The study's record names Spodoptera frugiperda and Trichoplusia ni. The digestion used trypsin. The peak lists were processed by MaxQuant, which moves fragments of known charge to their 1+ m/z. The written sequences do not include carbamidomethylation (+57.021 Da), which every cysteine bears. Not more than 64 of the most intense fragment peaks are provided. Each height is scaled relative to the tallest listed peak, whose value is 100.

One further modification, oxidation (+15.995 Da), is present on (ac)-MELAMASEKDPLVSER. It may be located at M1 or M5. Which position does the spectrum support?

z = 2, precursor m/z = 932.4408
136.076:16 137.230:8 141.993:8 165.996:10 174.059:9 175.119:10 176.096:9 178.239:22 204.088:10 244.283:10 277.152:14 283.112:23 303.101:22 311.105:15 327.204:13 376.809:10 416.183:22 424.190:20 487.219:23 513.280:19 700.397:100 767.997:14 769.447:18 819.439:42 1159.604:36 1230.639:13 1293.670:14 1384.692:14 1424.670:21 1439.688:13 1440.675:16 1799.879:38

The modification is placed on M5, which gives (ac)-MELAM(ox)ASEKDPLVSER. ion(s): b2 at 303.101, b3 at 416.183 and b4 at 487.219 | fits: M5 | does not fit: M1.

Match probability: 0.99
Ion assignments:
- 700.397: y6
- 1159.604: y10
- 487.219: b4
- 416.183: b3
- 303.101: b2
- 1230.639: y11
- 175.119: y1
- 174.059: b1